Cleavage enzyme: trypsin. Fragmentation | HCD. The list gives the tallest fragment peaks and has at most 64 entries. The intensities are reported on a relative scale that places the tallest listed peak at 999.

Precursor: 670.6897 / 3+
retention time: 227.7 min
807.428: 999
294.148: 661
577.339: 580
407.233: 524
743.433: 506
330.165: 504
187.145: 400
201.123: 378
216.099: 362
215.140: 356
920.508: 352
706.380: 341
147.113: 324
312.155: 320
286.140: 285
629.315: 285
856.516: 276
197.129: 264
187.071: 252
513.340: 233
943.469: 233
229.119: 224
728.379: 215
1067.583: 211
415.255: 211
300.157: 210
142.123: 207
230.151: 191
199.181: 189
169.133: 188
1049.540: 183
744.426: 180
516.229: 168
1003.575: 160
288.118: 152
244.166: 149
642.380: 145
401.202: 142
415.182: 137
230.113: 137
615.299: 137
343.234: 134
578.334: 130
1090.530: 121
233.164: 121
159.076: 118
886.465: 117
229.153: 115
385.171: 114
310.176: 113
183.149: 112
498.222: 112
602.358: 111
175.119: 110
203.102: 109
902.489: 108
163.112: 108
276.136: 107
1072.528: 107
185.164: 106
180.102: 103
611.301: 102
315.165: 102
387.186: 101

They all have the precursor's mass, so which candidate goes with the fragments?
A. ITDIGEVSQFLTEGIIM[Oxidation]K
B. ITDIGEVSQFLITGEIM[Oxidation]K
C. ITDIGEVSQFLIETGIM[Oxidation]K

Answer: A

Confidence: almost certain, 99%
Annotated peaks:
ion	m/z
y7	807.428
y2	294.148
y5	577.339
y3	407.233
y7-CH4SO	743.433
b3	330.165
a2	187.145
internal DI-CO	201.123
internal SQ	216.099
b2	215.140
y8	920.508
y6	706.380
y1	147.113
b3-H2O	312.155
internal DIG	286.140
b6	629.315
y8-CH4SO	856.516
b2-H2O	197.129
internal GE	187.071
y5-CH4SO	513.340
b9	943.469
internal DI	229.119
b7	728.379
y9	1067.583
internal IGE	300.157
y2-CH4SO	230.151
internal TEG	288.118
y6-CH4SO	642.380
internal LTEG	401.202
internal DIGE	415.182
y3-CH4SO	343.234
b10	1090.530
internal GE-CO	159.076
y2-H2O	276.136
b10-H2O	1072.528
b6-H2O	611.301
internal VSQ	315.165
internal TDIG	387.186